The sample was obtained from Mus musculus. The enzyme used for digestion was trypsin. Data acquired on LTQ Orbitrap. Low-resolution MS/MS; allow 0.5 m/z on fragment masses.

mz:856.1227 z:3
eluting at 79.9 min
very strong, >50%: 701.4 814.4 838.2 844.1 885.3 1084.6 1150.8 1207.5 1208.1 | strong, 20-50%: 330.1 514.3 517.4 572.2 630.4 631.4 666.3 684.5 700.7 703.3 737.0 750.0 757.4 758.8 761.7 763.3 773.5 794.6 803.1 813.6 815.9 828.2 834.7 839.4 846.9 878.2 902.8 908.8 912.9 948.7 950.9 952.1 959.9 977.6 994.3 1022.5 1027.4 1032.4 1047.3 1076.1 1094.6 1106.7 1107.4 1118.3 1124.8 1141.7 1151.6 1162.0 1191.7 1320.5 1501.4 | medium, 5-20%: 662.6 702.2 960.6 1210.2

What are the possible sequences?
LADVDK[Label:13C(6)]DGLLDDEEFALANHLIK[Label:13C(6)] 0.99

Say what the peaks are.
1084.6,y19²⁺
701.4,y6
814.4,y7
1207.5,b22²⁺
885.3,y8
1150.8,b21²⁺
763.3,b7
959.9,y17²⁺
1094.6,b20²⁺
514.3,b5
1032.4,y9
1191.7,y21²⁺
703.3,y12²⁺ or b13²⁺
1027.4,y18²⁺
902.8,y16²⁺
950.9,y17-H2O²⁺

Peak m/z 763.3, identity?
m/z 763.3 is assigned as b7, that is, the first 7 residues (LADVDKD), charge 1+.

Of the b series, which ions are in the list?
b5, b7, b20, b21 and b22.